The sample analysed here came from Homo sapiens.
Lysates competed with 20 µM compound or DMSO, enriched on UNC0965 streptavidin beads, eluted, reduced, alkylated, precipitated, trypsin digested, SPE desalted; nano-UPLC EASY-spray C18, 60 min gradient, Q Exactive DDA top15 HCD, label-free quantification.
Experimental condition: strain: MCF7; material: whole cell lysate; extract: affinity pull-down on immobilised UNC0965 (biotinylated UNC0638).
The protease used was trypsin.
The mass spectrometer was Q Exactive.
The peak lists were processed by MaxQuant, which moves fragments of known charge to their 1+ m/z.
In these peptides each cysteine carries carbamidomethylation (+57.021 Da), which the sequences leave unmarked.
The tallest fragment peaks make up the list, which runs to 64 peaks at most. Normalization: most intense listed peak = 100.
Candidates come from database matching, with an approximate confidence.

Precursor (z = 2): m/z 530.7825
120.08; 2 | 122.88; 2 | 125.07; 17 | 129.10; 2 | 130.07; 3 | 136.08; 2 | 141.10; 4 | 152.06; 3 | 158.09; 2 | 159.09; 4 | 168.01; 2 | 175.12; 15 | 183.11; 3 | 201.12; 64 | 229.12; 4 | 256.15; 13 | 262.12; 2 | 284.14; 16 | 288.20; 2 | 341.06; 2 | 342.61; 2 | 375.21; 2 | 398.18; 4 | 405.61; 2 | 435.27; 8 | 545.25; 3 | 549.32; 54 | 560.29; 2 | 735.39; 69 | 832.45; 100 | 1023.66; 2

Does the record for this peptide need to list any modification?
No reportable modification.

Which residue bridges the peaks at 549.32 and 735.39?
It works out to 186.07, which fits tryptophan (W) (residue mass 186.08).

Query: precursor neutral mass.
1059.550 Da; that is (m/z − 1.00728) times 2.

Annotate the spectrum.
y(6) 832.45
y(5) 735.39
a(2) 201.12
y(4) 549.32
internal-PW 284.14
y(1) 175.12
internal-PW-CO 256.15
y(3) 435.27
immonium W 159.09
internal-PWN 398.18
b(2) 229.12
internal-PWNF 545.25
internal-NF 262.12
y(1)-NH3 158.09
y(2) 288.20
immonium F 120.08

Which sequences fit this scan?
#1 DLPWNFLR (99%)